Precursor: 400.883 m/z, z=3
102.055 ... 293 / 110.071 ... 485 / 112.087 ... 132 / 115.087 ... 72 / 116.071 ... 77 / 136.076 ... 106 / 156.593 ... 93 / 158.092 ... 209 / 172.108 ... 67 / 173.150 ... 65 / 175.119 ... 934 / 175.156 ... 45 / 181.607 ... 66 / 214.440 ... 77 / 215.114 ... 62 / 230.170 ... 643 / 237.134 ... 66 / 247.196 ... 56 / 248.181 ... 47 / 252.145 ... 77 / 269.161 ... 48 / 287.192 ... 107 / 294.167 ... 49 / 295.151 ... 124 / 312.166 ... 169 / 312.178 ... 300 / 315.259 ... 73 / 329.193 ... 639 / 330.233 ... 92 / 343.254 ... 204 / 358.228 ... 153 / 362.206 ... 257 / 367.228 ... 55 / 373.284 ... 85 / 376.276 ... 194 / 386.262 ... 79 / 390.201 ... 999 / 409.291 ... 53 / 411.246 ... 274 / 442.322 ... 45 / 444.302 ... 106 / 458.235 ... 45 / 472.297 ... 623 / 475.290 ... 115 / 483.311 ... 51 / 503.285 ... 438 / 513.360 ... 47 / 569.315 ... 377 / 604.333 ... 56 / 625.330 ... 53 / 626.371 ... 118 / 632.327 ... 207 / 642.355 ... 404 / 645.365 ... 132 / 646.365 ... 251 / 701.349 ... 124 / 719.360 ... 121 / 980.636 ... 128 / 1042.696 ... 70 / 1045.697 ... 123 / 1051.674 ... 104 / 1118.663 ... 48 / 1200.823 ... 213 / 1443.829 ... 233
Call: (tmt)-C(cam)LESAVHR, probability 99%
Mods: a TMT 6/10/11-plex tag on the N-terminus and carbamidomethylation on C1 | Formula: C47[13C]4H86N15[15N]O15S | Calculated monoisotopic mass: 1199.6284 Da | Explained intensity: 53% | From protein: Golgi apparatus protein 1 (GLG1, Q92896) | Organism: Homo sapiens | Residues the ladder does not order: none
Assigned peaks:
102.055 ... 293 Imm-E / 110.071 ... 485 Imm-H / 112.087 ... 132 Imm-R-17 / 115.087 ... 72 unknown / 116.071 ... 77 unknown / 136.076 ... 106 unknown / 156.593 ... 93 y2^2+ / 158.092 ... 209 y1-17 / 172.108 ... 67 unknown / 173.150 ... 65 unknown / 175.119 ... 934 y1 / 175.156 ... 45 unknown / 181.607 ... 66 unknown / 214.440 ... 77 unknown / 215.114 ... 62 unknown / 230.170 ... 643 tag ion / 237.134 ... 66 internal VH / 247.196 ... 56 unknown / 248.181 ... 47 unknown / 252.145 ... 77 unknown / 269.161 ... 48 unknown / 287.192 ... 107 unknown / 294.167 ... 49 y2-18 / 295.151 ... 124 y2-17 / 312.166 ... 169 unknown / 312.178 ... 300 y2 / 315.259 ... 73 unknown / 329.193 ... 639 unknown / 330.233 ... 92 unknown / 343.254 ... 204 unknown / 358.228 ... 153 unknown / 362.206 ... 257 a1 / 367.228 ... 55 unknown / 373.284 ... 85 unknown / 376.276 ... 194 unknown / 386.262 ... 79 unknown / 390.201 ... 999 b1 / 409.291 ... 53 unknown / 411.246 ... 274 y3 / 442.322 ... 45 unknown / 444.302 ... 106 unknown / 458.235 ... 45 unknown / 472.297 ... 623 unknown / 475.290 ... 115 a2 / 483.311 ... 51 unknown / 503.285 ... 438 b2 / 513.360 ... 47 unknown / 569.315 ... 377 y5 / 604.333 ... 56 a3 / 625.330 ... 53 unknown / 626.371 ... 118 unknown / 632.327 ... 207 b3 / 642.355 ... 404 unknown / 645.365 ... 132 unknown / 646.365 ... 251 unknown / 701.349 ... 124 b4-18 / 719.360 ... 121 b4 / 980.636 ... 128 unknown / 1042.696 ... 70 unknown / 1045.697 ... 123 unknown / 1051.674 ... 104 unknown / 1118.663 ... 48 unknown / 1200.823 ... 213 unknown / 1443.829 ... 233 unknown

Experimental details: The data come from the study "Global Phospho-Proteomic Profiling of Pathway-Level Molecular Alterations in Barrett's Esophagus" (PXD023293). The sample analysed here came from Homo sapiens. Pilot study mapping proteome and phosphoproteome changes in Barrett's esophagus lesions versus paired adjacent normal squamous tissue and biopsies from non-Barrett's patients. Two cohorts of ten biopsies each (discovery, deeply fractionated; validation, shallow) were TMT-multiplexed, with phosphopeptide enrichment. Recorded for this sample: material: esophageal biopsy; multiplexed: Barrett's esophagus, paired adjacent normal and non-Barrett's control biopsies. Digested with trypsin. The mass spectrometer used for acquisition was Q Exactive HF-X. Fragments with a clear isotope pattern were recalculated as singly charged ions.